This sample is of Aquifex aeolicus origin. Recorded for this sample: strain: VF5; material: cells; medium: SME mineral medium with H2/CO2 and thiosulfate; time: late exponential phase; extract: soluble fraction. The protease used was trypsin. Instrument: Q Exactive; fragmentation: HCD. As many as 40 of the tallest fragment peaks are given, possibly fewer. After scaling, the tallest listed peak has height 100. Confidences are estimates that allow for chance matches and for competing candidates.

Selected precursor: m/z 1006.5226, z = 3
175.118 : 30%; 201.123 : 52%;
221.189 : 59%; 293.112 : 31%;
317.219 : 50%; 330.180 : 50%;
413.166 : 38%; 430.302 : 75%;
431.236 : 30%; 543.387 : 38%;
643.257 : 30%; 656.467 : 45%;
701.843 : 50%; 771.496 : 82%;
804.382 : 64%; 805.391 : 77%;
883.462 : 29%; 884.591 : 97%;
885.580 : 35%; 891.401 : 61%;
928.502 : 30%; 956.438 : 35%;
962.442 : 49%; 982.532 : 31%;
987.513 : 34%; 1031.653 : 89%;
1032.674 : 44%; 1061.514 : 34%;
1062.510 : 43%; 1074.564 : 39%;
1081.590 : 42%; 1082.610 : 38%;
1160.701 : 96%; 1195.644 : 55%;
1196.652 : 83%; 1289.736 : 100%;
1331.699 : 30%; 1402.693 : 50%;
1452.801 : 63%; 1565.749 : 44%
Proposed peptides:
- LSFVNAKPATEEDYYEEFLDLILAVK (probable, 90%)
Modifications: none
Chemical formula: C141H213N29O44
Explained intensity: 51%
Cleavages seen: 12 of 25
Protein match: Gamma-glutamyl phosphate reductase (proA, O67166)
Protein positions: 302-327
Protein's organism: Aquifex aeolicus
Neutral mass: 3016.546 Da
Stretches of unproven order: L1-S2, F3-D13, A24-K26
Annotation: b(2)+ = 201.123 | int(YE) = 293.112 | y(3)+ = 317.219 | b(3)-H2O+ = 330.180 | y(4)+ = 430.302 | y(5)+ = 543.387 | int(PATEED) = 643.257 | y(6)+ = 656.467 | b(13)++ = 701.843 | y(7)+ = 771.496 | y(8)+ = 884.591 | y(9)+ = 1031.653 | y(10)+ = 1160.701 | y(11)+ = 1289.736 | b(13)+ = 1402.693 | y(12)+ = 1452.801 | b(14)+ = 1565.749